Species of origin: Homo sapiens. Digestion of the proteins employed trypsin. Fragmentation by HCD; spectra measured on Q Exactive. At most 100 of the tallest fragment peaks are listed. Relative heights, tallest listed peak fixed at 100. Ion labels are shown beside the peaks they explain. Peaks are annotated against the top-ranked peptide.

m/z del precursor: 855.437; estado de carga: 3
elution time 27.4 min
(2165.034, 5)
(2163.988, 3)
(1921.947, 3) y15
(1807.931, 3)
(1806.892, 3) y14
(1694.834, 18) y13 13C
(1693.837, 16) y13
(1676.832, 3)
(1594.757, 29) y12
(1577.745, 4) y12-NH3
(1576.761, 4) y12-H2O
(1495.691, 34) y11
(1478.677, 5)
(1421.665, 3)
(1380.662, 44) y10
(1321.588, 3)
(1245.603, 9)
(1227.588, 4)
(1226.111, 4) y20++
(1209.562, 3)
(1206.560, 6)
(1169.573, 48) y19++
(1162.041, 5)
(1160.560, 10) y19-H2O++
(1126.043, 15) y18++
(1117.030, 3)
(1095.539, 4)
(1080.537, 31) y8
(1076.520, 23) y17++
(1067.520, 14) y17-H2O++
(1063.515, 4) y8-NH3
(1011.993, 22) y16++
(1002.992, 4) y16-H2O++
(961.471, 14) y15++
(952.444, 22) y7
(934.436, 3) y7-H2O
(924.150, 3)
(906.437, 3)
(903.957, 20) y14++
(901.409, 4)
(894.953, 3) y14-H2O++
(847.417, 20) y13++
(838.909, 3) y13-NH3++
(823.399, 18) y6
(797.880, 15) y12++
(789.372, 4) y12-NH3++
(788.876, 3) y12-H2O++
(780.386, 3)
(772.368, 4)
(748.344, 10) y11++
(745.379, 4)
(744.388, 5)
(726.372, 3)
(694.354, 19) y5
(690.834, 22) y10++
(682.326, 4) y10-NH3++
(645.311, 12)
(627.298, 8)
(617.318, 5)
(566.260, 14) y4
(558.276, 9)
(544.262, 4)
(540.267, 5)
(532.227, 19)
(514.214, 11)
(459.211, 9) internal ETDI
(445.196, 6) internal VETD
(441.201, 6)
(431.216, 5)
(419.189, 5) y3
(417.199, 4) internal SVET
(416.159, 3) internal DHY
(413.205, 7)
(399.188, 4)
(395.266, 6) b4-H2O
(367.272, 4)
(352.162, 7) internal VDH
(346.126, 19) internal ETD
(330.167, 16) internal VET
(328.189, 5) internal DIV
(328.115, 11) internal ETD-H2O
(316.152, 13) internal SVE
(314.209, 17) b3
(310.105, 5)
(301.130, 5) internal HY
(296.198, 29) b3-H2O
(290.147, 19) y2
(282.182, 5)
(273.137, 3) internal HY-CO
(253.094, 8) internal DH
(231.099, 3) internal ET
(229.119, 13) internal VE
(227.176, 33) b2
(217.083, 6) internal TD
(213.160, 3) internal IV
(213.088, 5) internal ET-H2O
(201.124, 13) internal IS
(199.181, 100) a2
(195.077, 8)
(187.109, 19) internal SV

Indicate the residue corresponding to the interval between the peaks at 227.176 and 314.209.
Gap: 87.033 | Match: serine (S) | Residue mass: 87.032

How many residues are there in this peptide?
The peptide has 21 residues.

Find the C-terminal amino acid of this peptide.
Residue: arginine (R).

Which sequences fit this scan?
LISVETDIVVDHYKEEKFEDR (confidence 0.99)

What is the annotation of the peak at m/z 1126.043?
The signal at m/z 1126.043 corresponds to y18++, namely the last 18 residues (VETDIVVDHYKEEKFEDR), charge 2+.